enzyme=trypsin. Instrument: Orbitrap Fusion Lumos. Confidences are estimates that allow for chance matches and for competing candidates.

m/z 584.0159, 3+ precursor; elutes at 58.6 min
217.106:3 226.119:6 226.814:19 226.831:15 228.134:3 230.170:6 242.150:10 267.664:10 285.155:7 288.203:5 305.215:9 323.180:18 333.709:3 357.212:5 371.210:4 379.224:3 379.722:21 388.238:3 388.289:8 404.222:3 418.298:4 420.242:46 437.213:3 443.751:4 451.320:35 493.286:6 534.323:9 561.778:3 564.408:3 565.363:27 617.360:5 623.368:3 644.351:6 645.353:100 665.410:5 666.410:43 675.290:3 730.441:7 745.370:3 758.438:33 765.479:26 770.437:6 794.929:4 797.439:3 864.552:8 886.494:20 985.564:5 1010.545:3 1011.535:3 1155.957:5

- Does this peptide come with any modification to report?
  Yes - a TMTpro tag on the N-terminus and a TMTpro tag on K10.

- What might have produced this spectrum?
  (tmtpro)-DPQLQVVTNK(tmtpro) (secure)

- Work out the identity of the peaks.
  451.320 -> y1, 565.363 -> y2, 666.410 -> y3, 333.709 -> y3++, 765.479 -> y4, 864.552 -> y5, 420.242 -> b1, 645.353 -> b3, 758.438 -> b4, 886.494 -> b5, 985.564 -> b6, 617.360 -> a3, 730.441 -> a4, 226.119 -> PQ internal, 228.134 -> QV internal, 242.150 -> QL internal, 305.215 -> whole tag

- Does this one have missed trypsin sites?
  None were missed.

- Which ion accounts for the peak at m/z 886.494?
  Identity of m/z 886.494: b5 - the first 5 residues (DPQLQ), charge 1+.

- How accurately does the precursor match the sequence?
  That is an error of -1.3 ppm, since the calculated m/z is 584.0167.

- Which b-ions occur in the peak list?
  b1, b3, b4, b5 and b6.